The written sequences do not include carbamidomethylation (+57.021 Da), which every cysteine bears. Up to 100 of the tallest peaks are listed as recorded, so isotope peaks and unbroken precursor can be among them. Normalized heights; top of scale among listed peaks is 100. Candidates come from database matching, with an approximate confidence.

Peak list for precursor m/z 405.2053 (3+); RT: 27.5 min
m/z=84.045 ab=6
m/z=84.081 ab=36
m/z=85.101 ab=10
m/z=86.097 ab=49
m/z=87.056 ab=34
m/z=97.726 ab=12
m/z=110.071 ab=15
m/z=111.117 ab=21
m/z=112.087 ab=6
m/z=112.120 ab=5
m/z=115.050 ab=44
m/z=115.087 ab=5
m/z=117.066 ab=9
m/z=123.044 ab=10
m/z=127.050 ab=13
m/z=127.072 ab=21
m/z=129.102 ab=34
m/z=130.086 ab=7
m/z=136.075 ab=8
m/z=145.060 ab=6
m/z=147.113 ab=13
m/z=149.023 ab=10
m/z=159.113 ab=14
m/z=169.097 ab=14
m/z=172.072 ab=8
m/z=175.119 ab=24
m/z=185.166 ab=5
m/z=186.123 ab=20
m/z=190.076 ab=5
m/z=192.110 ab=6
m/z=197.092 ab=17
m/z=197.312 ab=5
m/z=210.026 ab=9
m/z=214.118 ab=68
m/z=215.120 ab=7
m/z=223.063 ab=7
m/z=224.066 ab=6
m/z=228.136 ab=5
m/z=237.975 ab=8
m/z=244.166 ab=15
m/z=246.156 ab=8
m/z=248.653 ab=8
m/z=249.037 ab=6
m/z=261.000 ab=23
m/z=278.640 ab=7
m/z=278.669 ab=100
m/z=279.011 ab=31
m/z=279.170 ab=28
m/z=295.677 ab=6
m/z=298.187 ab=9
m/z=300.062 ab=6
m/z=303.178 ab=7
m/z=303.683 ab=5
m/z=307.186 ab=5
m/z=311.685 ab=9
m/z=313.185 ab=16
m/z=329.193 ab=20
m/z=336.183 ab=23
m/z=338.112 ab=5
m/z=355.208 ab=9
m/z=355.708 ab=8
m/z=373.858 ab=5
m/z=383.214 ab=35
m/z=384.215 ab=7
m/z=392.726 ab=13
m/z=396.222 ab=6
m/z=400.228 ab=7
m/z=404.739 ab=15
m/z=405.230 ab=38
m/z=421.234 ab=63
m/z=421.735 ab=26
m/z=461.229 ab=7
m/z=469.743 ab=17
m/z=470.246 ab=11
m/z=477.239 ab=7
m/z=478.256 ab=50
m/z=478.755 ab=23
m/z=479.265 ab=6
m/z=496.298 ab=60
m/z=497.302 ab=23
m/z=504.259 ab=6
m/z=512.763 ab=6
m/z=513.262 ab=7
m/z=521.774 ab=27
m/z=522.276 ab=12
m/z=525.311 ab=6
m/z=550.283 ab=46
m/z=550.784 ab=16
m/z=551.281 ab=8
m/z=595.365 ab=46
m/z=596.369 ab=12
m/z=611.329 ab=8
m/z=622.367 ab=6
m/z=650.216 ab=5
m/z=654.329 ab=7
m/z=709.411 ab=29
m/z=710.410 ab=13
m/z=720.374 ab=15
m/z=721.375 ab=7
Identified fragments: y1 +R 175.12; y3 +PG 329.19; y5(2+) +AR 278.67; y6(2+) +D 336.18; y7(2+) +L 392.73; y8(2+) +G 421.23; y9(2+) +N 478.26; y10(2+) +S 521.77; y11(2+) +G 550.28; b2 +GG 115.05; b3 +G 172.07; y6-NH3 654.33; y9-NH3(2+) 469.74; y10-H2O(2+) 512.76; y10-NH3(2+) 513.26; a2 87.06; imm(L/I) 86.10; imm(R-NH3) 112.09; y5(2+) 13C 279.17; y8(2+) 13C 421.74; y9-NH3(2+) 13C 470.25; y9(2+) 13C 478.76; y10(2+) 13C 522.28; y11(2+) 13C 550.78; y11(2+) 13C2 551.28
Peptide matches:
- GGGSNGLDARPGR | 0.99
Monoisotopic mass: 1212.5959 Da | Mass error: -1.5 ppm | Share of listed intensity explained: 40% | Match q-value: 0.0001 | Organism: Drosophila melanogaster | Measured neutral mass: 1212.594 Da | Residues whose order the peaks leave open: A9-R10, P11-G12
Probable second peptide in the scan: VNVIHAR (2+, m/z 404.74): b2 214.12; y2 246.16; b3 313.19; y3 383.21; y4 496.30; y5 595.37; y6 709.41

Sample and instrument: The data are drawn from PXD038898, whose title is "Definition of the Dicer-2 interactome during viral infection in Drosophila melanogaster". Biological source: Drosophila melanogaster. Sample details: material: whole adult flies; extract: anti-GFP immunoprecipitate. The digest was prepared with trypsin. The data come from Q Exactive.